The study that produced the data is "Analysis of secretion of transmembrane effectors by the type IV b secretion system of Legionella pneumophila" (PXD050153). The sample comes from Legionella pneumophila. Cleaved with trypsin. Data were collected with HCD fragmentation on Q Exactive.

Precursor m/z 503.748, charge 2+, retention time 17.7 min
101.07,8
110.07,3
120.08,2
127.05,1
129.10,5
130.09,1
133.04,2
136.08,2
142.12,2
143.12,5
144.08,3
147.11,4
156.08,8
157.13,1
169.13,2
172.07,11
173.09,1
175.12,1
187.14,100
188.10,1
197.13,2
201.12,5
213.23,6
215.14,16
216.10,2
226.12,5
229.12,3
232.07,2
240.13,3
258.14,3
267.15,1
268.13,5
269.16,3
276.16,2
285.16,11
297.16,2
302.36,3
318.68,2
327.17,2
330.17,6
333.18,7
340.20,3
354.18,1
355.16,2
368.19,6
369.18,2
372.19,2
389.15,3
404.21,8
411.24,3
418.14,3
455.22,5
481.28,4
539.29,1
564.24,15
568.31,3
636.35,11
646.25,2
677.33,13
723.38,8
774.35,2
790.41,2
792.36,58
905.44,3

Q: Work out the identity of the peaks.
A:
187.14 a2
792.36 y7
215.14 b2
564.24 y5
677.33 y6
404.21 y4
333.18 y3
330.17 b3
201.12 internal LD-CO
129.10 y1-H2O
147.11 y1
229.12 internal LD
389.15 internal DIC[Carbamidomethyl]
905.44 y8
418.14 internal C[Carbamidomethyl]AGE
258.14 y2-H2O
774.35 y7-H2O
276.16 y2
197.13 b2-H2O
232.07 internal C[Carbamidomethyl]A
133.04 immonium C(cam)
130.09 y1-NH3

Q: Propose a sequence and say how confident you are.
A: TLDIC[Carbamidomethyl]AGEK (0.99)

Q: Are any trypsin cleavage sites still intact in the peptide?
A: Count: 0.

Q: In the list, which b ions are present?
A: b2 and b3.